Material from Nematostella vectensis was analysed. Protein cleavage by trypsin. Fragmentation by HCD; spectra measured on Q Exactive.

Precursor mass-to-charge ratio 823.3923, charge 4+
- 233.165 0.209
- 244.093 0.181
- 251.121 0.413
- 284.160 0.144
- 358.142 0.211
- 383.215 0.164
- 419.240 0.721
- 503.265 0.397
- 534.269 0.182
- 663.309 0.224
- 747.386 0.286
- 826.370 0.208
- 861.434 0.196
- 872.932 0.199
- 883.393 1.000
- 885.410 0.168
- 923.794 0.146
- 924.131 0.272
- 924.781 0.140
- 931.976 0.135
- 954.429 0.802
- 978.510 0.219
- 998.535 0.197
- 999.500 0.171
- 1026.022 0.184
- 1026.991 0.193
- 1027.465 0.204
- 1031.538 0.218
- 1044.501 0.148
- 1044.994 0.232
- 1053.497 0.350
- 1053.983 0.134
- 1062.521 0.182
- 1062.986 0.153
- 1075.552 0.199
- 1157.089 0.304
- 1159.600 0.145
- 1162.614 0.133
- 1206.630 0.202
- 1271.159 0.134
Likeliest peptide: FMQDPMEVYVDDETKLTLHGLQQYYVK (90%)
Chemical formula: C149H224N34O46S2; Calculated monoisotopic mass: 3289.5675 Da; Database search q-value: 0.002; Source protein: RNA helicase (NEMVEDRAFT_v1g236766, A7RYW1); Position in protein: 244-270; Species: Nematostella vectensis
Explained peaks:
ion	m/z
y(8)	998.535
y(17)^2	1026.022
y(18)^2 +V	1075.552
y(19)^2 +Y	1157.089
y(20)^2 +V	1206.630
y(21)^2 +E	1271.159
y(23)^3 +PM	923.794
a(2)	251.121
y(23)^3 M+1	924.131